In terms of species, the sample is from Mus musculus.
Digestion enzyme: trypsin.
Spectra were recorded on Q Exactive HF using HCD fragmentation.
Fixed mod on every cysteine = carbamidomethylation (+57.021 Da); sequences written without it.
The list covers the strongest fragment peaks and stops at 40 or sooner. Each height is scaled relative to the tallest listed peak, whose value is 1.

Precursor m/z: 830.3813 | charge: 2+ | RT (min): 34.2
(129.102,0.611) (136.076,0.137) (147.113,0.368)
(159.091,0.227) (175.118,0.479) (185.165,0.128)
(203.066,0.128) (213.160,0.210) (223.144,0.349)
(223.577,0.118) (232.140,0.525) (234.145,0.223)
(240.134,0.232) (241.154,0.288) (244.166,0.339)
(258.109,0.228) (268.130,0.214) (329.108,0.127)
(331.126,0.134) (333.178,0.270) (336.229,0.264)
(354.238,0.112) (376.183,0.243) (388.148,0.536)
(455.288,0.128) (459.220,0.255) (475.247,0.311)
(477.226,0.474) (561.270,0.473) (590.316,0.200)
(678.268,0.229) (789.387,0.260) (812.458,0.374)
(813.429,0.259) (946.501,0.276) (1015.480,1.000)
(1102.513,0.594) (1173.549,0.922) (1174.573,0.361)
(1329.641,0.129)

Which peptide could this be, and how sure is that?
- SDQGVASPEWQSGSPK, almost certain

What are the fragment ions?
129.10 y1-H2O; 147.11 y1; 159.09 imm(W); 203.07 b2; 244.17 y2; 331.13 b3; 388.15 b4; 475.25 y5; 789.39 y7; 1015.48 y9; 1102.51 y10; 1173.55 y11; 1329.64 y13

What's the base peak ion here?
The peak at m/z 1015.480 is y9: the last 9 residues (PEWQSGSPK), charge 1+.

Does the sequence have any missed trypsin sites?
Missed sites: 0.

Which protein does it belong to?
ATP-binding cassette sub-family C member 12 (Abcc12, Q80WJ6), residues 479 to 494.